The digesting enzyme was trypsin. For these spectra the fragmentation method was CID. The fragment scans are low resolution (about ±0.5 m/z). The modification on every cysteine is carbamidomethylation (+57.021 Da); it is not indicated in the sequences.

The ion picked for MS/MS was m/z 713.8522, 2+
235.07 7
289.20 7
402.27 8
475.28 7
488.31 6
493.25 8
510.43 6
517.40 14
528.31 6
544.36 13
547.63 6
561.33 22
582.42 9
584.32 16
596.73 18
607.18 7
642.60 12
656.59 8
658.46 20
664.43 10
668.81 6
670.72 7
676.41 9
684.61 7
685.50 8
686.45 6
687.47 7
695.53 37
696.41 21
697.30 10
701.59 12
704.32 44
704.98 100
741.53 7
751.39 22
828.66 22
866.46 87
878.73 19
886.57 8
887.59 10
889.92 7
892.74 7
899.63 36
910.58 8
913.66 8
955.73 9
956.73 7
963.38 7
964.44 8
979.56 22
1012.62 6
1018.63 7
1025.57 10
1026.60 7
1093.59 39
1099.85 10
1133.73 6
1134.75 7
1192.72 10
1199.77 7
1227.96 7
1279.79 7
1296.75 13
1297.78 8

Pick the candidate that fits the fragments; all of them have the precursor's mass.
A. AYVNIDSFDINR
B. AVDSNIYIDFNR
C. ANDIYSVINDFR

Chosen: A (AYVNIDSFDINR).

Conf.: 99%
Peak assignments:
- 704.98: precursor-H2O++
- 866.46: y7
- 1093.59: y9
- 561.33: b5
- 751.39: y6
- 979.56: y8
- 658.46: b6-H2O
- 517.40: y4
- 544.36: b5-NH3
- 1192.72: y10
- 664.43: y5
- 1025.57: b9
- 676.41: b6
- 910.58: b8
- 402.27: y3
- 289.20: y2
- 1026.60: b9 iso1
- 235.07: b2